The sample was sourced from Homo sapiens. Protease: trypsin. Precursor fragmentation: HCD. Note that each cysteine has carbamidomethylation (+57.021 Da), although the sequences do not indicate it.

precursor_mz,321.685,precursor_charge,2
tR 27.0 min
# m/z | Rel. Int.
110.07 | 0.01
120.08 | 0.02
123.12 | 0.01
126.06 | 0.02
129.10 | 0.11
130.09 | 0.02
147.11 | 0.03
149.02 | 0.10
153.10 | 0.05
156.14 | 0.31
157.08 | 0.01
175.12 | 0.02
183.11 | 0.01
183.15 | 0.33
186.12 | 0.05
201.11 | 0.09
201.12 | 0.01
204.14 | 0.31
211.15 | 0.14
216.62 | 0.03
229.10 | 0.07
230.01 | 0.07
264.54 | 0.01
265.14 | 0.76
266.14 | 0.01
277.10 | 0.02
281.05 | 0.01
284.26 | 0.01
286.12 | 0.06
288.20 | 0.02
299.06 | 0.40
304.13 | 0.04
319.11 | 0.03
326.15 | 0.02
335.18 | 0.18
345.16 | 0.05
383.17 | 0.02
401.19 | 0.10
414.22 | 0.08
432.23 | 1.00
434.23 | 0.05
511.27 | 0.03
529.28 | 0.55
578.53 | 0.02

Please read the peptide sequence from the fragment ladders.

The precursor ion at m/z 321.685 carries charge 2+, so its neutral mass is 641.355 Da.

The y ions, taken from the C-terminus, build up from water plus a proton (19.018):
y1 147.11: +128.09 = K
y2 204.14: +57.03 = G
y3 335.18: +131.04 = M
y4 432.23: +97.05 = P
y5 529.28: +97.05 = P
Going from the last y ion to the whole peptide (MH+): 113.08 = L/I

Record: peptide LPPMGK, matched; mass 641.357 Da, calculated. The masses do not tell L from I, so that choice is not read from the ladders.

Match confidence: confident, 99%
Explained peaks: 129.10: y(1)-H2O, 130.09: y(1)-NH3, 147.11: y(1), 183.15: a(2), 186.12: y(2)-H2O, 201.11: int PM-CO, 204.14: y(2), 211.15: b(2), 216.62: y(4)^2+, 229.10: int PM, 265.14: y(5)^2+, 286.12: int PMG, 326.15: int PPM, 335.18: y(3), 383.17: int PPMG, 414.22: y(4)-H2O, 432.23: y(4), 529.28: y(5)